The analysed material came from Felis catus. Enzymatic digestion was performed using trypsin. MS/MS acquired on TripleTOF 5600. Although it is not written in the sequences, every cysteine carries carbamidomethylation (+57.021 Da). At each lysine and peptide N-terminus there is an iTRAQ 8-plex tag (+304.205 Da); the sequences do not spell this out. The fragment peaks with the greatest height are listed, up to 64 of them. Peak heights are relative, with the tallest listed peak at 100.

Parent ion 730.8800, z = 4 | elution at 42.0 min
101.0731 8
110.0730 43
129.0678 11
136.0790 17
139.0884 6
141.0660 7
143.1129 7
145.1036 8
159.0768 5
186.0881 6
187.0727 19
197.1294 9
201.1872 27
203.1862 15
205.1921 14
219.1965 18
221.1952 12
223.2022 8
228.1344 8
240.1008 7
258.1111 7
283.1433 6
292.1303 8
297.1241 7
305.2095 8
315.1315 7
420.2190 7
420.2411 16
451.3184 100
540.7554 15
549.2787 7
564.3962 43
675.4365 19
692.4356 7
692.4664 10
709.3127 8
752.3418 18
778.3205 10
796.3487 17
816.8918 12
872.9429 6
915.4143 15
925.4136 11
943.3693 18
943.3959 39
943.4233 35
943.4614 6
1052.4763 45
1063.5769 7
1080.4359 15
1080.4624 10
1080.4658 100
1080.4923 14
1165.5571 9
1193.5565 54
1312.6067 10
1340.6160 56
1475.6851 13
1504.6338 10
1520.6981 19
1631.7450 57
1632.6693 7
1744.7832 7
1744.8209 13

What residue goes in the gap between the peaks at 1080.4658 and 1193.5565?
Taking the difference yields 113.0907, in agreement with leucine or isoleucine (L/I), residue mass 113.0841.

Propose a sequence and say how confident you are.
1. DECSFHIFYQLLGGAGEQLK, very strong

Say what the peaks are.
110.0730 is immonium H | 159.0768 is int. GE-CO | 186.0881 is int. GGA | 187.0727 is int. GE | 228.1344 is int. LGG | 292.1303 is int. YQ | 315.1315 is int. GEQ | 420.2411 is b1+ | 451.3184 is y1+ | 549.2787 is b2+ | 564.3962 is y2+ | 675.4365 is y3-NH3+ | 692.4664 is y3+ | 709.3127 is b3+ | 752.3418 is b9++ | 778.3205 is b4-H2O+ | 796.3487 is b4+ | 915.4143 is a5+ | 925.4136 is b5-H2O+ | 943.4233 is b5+ | 1052.4763 is a6+ | 1080.4658 is b6+ | 1165.5571 is a7+ | 1193.5565 is b7+ | 1340.6160 is b8+ | 1631.7450 is b10+ | 1744.8209 is b11+

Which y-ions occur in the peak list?
y1, y2 and y3.

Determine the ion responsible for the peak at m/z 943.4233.
For m/z 943.4233, the assignment is b5+: the first 5 residues (DECSF), charge 1+.

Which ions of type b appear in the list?
b1, b2, b3, b4, b5, b6, b7, b8, b9, b10 and b11.